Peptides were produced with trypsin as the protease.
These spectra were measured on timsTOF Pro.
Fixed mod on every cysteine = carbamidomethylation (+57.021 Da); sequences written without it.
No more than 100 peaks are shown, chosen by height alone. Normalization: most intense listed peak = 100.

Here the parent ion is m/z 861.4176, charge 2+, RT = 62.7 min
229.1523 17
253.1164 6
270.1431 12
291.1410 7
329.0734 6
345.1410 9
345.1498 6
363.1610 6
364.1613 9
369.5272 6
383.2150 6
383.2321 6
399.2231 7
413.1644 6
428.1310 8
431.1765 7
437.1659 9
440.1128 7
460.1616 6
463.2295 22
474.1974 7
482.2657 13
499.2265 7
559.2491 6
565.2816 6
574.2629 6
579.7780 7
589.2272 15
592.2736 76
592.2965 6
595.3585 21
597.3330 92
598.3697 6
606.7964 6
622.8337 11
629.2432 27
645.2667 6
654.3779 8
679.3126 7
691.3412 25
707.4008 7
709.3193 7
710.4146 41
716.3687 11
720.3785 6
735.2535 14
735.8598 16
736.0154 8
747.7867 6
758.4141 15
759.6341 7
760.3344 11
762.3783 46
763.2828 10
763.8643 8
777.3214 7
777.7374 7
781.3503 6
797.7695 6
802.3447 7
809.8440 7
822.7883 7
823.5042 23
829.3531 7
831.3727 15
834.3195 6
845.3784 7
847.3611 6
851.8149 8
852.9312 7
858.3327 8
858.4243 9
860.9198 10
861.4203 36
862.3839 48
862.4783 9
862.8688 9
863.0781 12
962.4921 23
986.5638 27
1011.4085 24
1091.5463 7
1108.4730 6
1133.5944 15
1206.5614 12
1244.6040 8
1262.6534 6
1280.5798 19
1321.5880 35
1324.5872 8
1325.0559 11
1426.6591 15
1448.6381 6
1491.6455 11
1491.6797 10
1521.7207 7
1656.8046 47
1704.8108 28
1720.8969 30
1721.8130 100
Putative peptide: TVSIDDESLAVEVCGK (prob. 0.99)
Elemental formula: C71H120N18O29S
Calculated mass: 1720.8189 Da
Mass error: +1.0 ppm
Share of listed intensity explained: 30%
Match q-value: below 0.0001
Protein: Alpha-2-macroglobulin-like (LOC113115113, A0A6P6QXH9)
Location: 234-249
Neutral mass: 1720.821 Da
Stretches of unproven order: T1-V2, S3-I4, C14-K16
Peak identities: 270.14 b3-H2O; 364.16 y3; 383.23 b4-H2O; 399.22 int. AVEV; 431.18 int. SIDD; 463.23 y4; 574.26 y5-H2O; 592.27 y5; 691.34 y6; 709.32 y13-NH3++; 760.33 b7; 762.38 y7; 829.35 b8-H2O; 847.36 b8; 858.42 y8-NH3; 962.49 y9; 1091.55 y10; 1206.56 y11; 1321.59 y12; 1521.72 y14; 1721.81 precursor